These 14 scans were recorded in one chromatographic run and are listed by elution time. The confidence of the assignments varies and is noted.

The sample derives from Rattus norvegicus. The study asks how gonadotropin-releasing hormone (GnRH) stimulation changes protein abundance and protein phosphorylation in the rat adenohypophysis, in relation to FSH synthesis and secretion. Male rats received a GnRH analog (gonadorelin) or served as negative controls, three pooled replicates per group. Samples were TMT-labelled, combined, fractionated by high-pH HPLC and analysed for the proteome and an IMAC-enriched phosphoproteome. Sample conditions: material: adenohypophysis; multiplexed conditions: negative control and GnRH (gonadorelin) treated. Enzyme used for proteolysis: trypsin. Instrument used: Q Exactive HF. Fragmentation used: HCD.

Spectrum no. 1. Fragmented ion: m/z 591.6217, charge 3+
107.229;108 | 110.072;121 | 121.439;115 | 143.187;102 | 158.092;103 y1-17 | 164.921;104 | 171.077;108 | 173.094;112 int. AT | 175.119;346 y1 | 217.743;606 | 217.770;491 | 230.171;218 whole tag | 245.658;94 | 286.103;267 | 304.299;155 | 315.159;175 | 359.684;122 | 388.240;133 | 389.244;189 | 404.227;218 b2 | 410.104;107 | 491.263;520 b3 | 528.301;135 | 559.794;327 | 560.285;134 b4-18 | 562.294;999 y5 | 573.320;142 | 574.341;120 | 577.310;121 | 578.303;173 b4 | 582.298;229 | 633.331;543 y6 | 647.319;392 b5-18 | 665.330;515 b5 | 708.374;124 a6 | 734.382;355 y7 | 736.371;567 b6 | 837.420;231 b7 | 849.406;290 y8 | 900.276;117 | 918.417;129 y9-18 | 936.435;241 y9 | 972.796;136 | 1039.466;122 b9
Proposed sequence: [TMT6plex]-SSSSSATSDTAASTQR - secure
Precursor error: +2.6 ppm
Observed mass: 1771.843 Da

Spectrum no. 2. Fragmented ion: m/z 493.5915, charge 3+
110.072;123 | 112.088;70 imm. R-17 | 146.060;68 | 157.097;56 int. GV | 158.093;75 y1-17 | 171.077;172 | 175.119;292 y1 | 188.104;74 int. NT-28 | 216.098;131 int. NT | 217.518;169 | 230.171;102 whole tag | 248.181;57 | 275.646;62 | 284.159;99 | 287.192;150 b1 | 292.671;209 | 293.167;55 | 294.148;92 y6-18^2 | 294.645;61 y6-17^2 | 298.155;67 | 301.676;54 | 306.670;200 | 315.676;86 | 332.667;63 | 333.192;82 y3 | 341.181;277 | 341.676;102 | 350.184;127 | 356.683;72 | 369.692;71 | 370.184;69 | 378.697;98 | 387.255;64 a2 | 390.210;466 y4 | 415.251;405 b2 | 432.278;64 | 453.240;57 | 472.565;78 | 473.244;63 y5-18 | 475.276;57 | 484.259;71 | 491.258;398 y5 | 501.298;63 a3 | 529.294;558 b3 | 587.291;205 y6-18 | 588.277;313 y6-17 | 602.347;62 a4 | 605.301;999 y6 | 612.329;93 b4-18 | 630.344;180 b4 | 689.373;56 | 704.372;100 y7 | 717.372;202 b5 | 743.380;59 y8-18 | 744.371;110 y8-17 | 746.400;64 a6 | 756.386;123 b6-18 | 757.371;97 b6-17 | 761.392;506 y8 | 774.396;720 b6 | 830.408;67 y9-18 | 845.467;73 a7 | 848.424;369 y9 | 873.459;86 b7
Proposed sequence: [TMT6plex]-GQNTSGVNTGSAR with an M+1 precursor - secure
Observed mass: 1477.753 Da (M+1 peak)

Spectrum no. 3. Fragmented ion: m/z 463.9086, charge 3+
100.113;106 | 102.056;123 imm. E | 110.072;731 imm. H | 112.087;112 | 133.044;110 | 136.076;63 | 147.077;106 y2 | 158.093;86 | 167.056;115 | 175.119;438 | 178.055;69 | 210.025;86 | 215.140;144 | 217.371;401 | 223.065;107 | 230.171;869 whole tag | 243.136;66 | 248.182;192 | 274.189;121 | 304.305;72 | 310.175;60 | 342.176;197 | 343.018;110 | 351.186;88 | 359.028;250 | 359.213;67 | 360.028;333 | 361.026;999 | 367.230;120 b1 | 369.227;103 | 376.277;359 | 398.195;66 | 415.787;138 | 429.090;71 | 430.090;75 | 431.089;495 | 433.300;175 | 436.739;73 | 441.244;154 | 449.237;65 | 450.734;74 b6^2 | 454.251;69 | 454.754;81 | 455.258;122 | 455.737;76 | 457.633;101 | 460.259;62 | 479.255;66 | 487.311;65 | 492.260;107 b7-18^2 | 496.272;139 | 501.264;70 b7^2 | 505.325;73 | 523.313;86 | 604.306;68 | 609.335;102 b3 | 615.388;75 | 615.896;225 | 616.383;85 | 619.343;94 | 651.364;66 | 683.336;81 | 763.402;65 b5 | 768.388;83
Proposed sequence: [TMT6plex]-HQNPGHTLEAG - uncertain
Observed mass: 1388.704 Da

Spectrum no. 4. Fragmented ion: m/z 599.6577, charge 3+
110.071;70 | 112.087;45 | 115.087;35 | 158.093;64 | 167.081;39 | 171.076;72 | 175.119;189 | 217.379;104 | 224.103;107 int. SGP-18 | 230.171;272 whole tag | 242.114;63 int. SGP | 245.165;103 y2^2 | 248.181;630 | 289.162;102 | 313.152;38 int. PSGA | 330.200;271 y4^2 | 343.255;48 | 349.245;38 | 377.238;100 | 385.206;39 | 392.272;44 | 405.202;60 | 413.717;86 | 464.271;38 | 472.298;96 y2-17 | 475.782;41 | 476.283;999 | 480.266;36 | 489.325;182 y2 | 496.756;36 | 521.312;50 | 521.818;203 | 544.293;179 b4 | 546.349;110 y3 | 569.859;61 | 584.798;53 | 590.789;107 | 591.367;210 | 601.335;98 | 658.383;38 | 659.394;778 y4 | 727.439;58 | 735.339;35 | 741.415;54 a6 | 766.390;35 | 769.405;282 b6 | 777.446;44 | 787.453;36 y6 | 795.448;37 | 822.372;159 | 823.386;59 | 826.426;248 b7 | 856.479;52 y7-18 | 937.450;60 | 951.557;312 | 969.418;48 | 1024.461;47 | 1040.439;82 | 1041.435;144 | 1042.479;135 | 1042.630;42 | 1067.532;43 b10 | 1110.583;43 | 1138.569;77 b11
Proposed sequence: [TMT6plex]-GP[Oxidation]SGPQGPSGAP[Oxidation]GP[Oxidation]K[TMT6plex] - favoured
Observed mass: 1795.951 Da

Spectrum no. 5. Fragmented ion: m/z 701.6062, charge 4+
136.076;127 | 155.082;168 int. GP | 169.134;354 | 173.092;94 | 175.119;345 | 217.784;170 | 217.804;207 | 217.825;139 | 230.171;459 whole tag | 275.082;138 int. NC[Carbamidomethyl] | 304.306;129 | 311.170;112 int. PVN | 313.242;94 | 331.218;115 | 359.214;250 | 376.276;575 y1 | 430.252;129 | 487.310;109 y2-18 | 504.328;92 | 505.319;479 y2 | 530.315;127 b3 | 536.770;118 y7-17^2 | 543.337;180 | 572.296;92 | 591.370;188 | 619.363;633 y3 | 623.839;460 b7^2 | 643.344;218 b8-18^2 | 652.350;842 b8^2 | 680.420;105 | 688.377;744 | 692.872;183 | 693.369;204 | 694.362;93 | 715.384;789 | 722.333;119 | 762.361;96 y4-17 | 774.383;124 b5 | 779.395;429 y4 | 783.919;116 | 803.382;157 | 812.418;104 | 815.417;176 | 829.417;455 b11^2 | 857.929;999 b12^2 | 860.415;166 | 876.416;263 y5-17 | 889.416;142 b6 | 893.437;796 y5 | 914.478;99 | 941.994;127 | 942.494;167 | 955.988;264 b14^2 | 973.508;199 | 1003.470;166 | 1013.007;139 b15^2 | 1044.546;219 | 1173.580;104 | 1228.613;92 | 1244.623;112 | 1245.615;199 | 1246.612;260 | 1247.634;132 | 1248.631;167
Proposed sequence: [TMT6plex]-KGDEDDK[TMT6plex]GPPC[Carbamidomethyl]GPVNC[Carbamidomethyl]NEK[TMT6plex] - probable or K[TMT6plex]GDEDDK[TMT6plex]GPPC[Carbamidomethyl]GPVNC[Carbamidomethyl]NEK[TMT6plex] - outside chance
Localization is not certain.
Precursor error: +2.6 ppm
Observed mass: 2802.396 Da

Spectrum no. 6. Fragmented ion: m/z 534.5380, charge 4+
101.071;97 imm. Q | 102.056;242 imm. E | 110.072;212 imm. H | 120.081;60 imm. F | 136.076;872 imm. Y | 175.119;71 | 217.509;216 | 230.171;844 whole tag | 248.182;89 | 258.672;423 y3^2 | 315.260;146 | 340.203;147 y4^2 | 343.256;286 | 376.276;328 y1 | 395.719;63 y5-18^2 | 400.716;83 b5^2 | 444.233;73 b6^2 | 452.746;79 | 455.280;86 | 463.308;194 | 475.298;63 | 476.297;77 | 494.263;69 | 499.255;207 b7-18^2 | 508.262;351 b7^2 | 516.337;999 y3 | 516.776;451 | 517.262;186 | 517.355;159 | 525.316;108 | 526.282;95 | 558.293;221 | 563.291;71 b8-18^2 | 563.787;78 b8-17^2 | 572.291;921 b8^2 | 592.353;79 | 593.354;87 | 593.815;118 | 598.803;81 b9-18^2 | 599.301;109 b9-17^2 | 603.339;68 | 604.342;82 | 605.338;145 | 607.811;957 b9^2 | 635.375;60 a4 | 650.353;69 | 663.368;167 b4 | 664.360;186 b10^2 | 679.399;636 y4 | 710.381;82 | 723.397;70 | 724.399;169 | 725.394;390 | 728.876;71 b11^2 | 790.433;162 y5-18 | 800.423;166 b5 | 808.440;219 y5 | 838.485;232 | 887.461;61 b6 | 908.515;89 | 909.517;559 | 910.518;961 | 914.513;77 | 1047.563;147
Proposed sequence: [TMT6plex]-QGTFHSQQALEYGT[Dehydrated]K[TMT6plex] - probable
Precursor error: +0.7 ppm
Observed mass: 2134.123 Da

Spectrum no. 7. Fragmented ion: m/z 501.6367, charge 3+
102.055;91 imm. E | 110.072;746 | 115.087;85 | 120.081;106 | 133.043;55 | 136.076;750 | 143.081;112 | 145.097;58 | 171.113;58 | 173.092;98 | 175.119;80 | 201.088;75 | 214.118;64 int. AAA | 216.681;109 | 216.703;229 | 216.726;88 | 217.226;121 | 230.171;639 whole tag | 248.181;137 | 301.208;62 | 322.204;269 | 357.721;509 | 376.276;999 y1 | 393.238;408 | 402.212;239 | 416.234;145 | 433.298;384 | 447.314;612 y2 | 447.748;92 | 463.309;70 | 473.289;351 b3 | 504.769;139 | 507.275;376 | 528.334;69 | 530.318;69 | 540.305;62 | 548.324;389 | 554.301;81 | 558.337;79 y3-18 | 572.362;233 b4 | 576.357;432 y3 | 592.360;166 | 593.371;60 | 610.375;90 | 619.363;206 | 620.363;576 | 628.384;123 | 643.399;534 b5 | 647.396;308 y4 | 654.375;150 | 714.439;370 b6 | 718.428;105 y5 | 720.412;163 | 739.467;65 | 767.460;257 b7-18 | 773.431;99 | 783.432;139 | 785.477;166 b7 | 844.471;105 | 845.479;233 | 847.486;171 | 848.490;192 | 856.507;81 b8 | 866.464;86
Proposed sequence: [TMT6plex]-GSVVAAAAAEAK[TMT6plex] - secure
Precursor error: +0.9 ppm
Observed mass: 1501.888 Da

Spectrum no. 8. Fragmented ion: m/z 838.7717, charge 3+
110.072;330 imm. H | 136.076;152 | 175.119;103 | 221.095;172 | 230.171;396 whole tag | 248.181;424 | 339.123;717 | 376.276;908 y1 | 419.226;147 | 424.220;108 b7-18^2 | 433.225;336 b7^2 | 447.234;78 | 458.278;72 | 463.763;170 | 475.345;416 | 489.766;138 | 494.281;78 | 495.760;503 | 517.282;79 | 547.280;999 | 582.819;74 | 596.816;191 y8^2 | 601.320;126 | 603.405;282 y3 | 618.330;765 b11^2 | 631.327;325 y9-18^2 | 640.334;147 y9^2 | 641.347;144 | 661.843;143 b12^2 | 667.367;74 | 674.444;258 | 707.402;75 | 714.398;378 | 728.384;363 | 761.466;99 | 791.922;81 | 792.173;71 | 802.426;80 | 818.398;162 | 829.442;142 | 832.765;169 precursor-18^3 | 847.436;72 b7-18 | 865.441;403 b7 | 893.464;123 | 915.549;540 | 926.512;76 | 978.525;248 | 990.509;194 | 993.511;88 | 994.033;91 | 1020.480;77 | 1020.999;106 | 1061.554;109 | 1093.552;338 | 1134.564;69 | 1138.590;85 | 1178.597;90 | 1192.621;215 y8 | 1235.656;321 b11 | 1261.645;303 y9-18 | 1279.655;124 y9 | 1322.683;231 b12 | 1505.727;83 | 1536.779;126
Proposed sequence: HSGRWQLVGITSWGEGC[Carbamidomethyl]ARK[TMT6plex] - outside chance
Observed mass: 2513.293 Da

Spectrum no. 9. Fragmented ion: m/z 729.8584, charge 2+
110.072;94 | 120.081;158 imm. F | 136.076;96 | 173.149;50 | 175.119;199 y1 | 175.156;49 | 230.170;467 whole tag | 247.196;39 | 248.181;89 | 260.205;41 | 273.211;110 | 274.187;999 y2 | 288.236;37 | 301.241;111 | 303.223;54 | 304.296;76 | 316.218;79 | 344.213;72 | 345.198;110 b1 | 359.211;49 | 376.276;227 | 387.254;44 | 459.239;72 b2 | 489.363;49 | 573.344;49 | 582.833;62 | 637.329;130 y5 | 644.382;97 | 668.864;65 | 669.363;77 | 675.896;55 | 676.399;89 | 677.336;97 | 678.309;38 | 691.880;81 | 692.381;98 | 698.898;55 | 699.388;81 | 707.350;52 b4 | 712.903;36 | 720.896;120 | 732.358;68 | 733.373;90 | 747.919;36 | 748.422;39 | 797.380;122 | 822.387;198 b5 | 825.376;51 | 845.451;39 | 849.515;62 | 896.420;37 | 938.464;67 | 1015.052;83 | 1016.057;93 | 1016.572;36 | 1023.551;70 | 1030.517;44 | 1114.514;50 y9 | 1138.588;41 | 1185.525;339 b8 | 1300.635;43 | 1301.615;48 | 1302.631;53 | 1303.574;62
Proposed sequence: [TMT6plex]-N[Deamidated]NFTDFTDVR - probable or [TMT6plex]-NN[Deamidated]FTDFTDVR - outside chance
Localization is not certain.
Precursor error: +2.2 ppm
Observed mass: 1457.702 Da

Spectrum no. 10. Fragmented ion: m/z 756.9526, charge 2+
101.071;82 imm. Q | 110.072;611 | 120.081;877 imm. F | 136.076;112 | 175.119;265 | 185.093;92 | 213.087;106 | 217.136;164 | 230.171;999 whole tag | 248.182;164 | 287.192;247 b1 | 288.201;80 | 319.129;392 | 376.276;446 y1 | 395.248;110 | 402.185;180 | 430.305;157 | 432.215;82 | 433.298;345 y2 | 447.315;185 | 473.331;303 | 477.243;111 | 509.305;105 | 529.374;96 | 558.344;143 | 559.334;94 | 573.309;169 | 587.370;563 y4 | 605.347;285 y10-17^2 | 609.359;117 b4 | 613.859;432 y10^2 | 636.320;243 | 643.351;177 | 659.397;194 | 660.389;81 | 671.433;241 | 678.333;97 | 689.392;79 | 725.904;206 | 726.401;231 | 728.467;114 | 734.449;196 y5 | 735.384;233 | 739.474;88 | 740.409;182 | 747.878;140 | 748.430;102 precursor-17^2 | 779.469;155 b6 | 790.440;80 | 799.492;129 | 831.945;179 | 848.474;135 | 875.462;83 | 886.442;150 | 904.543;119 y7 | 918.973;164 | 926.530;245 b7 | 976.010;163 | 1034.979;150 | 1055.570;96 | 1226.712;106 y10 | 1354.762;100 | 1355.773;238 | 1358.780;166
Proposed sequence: [TMT6plex]-GPPQGLFPGGK[TMT6plex] - secure
Precursor error: +2.7 ppm
Observed mass: 1511.891 Da

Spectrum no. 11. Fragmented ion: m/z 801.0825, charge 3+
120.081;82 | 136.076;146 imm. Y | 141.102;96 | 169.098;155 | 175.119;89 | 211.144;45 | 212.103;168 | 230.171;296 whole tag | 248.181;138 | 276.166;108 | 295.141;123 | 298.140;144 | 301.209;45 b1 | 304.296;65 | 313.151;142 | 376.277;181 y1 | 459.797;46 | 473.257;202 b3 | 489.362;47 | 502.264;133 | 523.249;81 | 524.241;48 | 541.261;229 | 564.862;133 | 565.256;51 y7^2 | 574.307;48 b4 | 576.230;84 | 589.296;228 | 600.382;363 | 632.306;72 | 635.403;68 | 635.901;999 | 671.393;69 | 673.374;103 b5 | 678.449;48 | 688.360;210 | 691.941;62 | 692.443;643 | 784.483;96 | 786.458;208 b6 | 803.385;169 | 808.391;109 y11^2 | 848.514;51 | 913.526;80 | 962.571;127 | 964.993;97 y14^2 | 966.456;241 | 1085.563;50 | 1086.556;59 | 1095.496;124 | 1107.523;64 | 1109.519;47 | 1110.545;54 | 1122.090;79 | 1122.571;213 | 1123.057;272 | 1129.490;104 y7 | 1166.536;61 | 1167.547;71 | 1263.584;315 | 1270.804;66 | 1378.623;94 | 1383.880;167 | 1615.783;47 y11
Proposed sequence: [TMT6plex]-AGDTVIPLYIPQC[Carbamidomethyl]GEC[Carbamidomethyl]K[TMT6plex] with a sodium ion in place of a proton (+21.982 Da); the site is not settled - uncertain
Observed mass: 2400.226 Da

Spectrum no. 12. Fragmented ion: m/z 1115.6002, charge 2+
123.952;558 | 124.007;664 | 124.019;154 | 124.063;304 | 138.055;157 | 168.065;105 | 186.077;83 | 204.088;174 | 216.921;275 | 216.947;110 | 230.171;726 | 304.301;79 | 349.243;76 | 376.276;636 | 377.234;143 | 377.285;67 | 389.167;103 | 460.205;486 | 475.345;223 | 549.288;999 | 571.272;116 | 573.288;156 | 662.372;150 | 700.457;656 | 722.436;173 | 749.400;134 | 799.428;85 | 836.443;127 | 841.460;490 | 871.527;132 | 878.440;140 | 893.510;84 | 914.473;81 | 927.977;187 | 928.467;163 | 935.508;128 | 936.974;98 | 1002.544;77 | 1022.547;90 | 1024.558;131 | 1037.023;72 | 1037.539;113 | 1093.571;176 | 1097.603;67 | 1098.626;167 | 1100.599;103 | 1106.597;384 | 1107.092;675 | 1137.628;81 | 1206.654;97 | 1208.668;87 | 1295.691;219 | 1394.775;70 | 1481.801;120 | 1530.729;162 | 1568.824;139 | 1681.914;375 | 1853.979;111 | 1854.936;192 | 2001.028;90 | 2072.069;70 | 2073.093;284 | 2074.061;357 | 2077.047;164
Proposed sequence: no peptide assigned
Observed mass: 2229.186 Da

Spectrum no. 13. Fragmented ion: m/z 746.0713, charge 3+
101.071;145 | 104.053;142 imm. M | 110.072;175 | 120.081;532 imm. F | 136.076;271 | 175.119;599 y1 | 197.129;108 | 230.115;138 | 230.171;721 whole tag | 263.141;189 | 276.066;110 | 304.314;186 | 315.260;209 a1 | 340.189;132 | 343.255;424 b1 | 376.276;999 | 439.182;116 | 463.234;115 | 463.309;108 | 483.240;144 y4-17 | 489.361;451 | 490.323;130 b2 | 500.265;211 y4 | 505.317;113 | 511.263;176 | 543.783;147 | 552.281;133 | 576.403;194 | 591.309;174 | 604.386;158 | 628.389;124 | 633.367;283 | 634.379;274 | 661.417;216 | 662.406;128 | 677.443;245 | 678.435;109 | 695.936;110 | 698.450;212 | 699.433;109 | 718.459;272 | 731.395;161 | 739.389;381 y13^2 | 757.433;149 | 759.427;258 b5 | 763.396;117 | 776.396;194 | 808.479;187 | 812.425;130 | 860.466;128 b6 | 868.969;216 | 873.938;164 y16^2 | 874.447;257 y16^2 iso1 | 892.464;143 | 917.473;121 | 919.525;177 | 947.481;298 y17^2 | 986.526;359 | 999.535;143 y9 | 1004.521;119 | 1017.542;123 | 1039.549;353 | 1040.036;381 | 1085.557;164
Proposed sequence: [TMT6plex]-IFPGDTILETGEVIPPMR plus a sodium ion in place of a proton (+21.982 Da), site not determined - uncertain
Observed mass: 2235.192 Da

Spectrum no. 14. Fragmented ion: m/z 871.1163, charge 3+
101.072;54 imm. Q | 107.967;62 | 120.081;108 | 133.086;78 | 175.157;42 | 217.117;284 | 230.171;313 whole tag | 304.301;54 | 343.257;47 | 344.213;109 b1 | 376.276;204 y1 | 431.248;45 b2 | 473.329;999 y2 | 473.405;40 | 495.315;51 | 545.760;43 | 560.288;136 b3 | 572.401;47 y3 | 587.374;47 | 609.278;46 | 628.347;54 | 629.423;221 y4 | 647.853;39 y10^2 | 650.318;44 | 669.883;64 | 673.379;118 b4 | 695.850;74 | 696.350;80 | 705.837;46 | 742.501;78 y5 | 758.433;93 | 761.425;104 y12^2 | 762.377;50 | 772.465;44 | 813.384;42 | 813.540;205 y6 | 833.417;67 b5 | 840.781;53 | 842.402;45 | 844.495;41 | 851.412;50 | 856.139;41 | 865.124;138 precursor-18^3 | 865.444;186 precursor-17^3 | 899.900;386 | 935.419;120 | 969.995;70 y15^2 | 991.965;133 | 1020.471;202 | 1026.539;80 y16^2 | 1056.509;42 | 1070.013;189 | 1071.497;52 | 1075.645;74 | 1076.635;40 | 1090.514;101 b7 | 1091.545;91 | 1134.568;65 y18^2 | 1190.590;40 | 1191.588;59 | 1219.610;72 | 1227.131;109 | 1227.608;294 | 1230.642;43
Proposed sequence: [TMT6plex]-NSEIC[Carbamidomethyl]QEVQAIC[Carbamidomethyl]DALGVPK[TMT6plex], carrying a sodium ion in place of a proton (+21.982 Da) at an undetermined site - probable
Observed mass: 2610.327 Da